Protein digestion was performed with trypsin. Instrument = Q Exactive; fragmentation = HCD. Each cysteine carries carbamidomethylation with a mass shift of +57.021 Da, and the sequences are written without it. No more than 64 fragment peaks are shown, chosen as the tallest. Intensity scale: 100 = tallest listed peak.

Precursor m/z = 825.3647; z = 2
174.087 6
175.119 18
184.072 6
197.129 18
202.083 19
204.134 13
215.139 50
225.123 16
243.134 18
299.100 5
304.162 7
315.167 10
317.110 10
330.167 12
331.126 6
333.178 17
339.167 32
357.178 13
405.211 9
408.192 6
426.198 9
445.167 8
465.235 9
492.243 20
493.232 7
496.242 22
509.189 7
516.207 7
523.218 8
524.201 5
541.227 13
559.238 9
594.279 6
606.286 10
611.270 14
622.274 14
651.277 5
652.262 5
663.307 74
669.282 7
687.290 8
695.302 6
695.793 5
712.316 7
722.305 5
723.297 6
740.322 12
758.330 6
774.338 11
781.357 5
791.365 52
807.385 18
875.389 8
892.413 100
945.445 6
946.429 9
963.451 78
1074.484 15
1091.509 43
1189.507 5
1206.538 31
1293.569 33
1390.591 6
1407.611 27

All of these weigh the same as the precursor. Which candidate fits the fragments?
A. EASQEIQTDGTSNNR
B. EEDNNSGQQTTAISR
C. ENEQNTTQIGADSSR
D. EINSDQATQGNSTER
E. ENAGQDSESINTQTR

Option D, EINSDQATQGNSTER. Matching b and y ions: 1 for A, 1 for B, 1 for C, 18 for D and 1 for E.

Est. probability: 0.90
Peak annotations: 175.119 y1; 304.162 y2; 405.211 y3; 492.243 y4; 606.286 y5; 663.307 y6; 791.365 y7; 892.413 y8; 963.451 y9; 1091.509 y10; 1206.538 y11; 1293.569 y12; 1407.611 y13; 243.134 b2; 357.178 b3; 559.238 b5; 687.290 b6; 758.330 b7; 774.338 y7-NH3; 875.389 y8-NH3; 945.445 y9-H2O; 946.429 y9-NH3; 1074.484 y10-NH3; 1189.507 y11-NH3; 1390.591 y13-NH3; 695.302 y13-H2O++; 695.793 y13-NH3++; 225.123 b2-H2O; 339.167 b3-H2O; 426.198 b4-H2O; 541.227 b5-H2O; 669.282 b6-H2O; 740.322 b7-H2O; 215.139 a2; 174.087 int(NS-CO); 184.072 int(NS-H2O); 202.083 int(NS); 299.100 int(NSD-H2O); 315.167 int(INS); 317.110 int(NSD); 331.126 int(SDQ); 445.167 int(NSDQ)